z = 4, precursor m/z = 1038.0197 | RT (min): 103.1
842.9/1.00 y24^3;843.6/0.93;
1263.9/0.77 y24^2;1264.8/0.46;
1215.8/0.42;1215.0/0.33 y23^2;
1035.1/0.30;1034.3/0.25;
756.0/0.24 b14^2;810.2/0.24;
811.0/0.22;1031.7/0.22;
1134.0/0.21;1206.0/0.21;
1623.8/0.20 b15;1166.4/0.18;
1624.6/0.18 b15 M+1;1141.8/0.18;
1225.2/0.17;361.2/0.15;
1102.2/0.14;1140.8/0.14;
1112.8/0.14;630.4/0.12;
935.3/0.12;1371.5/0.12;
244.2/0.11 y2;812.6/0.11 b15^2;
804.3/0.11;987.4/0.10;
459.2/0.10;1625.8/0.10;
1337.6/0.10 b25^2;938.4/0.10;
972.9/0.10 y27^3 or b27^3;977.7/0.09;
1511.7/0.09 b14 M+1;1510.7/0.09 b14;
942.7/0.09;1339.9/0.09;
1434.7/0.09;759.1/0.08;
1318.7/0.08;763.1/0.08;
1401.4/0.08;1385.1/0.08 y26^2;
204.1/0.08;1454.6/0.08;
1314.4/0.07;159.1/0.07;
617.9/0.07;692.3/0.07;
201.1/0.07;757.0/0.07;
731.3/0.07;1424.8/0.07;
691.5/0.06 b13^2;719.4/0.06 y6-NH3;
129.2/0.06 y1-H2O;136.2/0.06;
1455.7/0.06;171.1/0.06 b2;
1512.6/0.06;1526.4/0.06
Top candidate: VAAETDFSKGLDFEIPPPSPPLNLHELSGPAEGTPLT(ph)PK, very low; else VAAETDFSKGLDFEIPPPSPPLNLHELSGPAEGT(ph)PLTPK, very low; else VAAETDFSKGLDFEIPPPS(ph)PPLNLHELSGPAEGTPLTPK, very low; else VAAETDFSKGLDFEIPPPSPPLNLHELS(ph)GPAEGTPLTPK, very low
Precursor neutral mass: 4148.050 Da

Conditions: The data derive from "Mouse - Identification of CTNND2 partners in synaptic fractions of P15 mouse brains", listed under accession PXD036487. Derived from Mus musculus. Conditions of this sample: strain: Swiss; material: brain synaptic membrane fraction; time: postnatal day 15. Proteins were cut into peptides with trypsin. Peptides were fragmented with HCD and the spectra were recorded on Orbitrap Fusion. Expect fragment mass errors of up to 0.5 m/z.